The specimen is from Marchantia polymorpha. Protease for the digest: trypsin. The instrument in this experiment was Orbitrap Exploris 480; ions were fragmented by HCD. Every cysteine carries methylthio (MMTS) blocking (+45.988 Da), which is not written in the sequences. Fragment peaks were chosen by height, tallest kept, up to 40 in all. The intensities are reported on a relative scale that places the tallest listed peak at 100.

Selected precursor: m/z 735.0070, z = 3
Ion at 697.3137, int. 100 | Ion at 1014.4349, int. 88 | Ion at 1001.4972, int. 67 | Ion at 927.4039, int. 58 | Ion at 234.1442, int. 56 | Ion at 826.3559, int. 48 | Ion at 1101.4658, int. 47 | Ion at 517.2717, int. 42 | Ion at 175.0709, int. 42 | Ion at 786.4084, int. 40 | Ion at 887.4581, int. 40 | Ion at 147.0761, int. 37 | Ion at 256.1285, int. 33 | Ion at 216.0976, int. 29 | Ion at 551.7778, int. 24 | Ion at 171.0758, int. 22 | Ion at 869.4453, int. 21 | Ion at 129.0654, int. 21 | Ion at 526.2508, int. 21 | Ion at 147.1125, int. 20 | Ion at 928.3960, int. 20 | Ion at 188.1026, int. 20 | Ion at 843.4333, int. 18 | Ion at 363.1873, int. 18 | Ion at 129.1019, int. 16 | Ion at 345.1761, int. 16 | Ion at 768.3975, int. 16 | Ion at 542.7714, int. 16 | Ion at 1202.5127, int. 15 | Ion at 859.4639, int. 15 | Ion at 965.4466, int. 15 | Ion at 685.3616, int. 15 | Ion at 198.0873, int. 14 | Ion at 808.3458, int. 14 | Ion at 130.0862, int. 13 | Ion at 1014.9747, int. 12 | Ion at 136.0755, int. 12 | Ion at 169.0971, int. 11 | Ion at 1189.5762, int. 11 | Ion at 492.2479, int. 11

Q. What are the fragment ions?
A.
- 147.1125: y1 +K
- 234.1442: y2 +S
- 363.1873: y3 +E
- 526.2508: y4 +Y
- 697.3137: y6 +GN
- 826.3559: y7 +E
- 927.4039: y8 +T
- 1014.4349: y9 +S
- 1101.4658: y10 +S
- 1202.5127: y11 +T
- 965.4466: y18 2+
- 1014.9747: y19 2+ +V
- 175.0709: b2 +SS
- 517.2717: b5 +VSR
- 685.3616: b7 +PA
- 786.4084: b8 +T
- 887.4581: b9 +T
- 1001.4972: b10 +N
- 551.7778: b11 2+ +T
- 1189.5762: b12 +S
- 129.1019: y1-H2O
- 130.0862: y1-NH3
- 345.1761: y3-H2O
- 808.3458: y7-H2O
- 256.1285: b3-H2O
- 768.3975: b8-H2O
- 869.4453: b9-H2O
- 492.2479: b10-H2O 2+
- 542.7714: b11-H2O 2+
- 147.0761: a2
- 859.4639: a9
- 169.0971: int. PA
- 188.1026: int. TN-CO
- 198.0873: int. TN-H2O
- 216.0976: int. TN
- 136.0755: imm Y

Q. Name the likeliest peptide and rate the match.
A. SSVSRPATTNTSSTEGNYESK (prob. 99%)

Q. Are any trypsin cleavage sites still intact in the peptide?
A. No, none.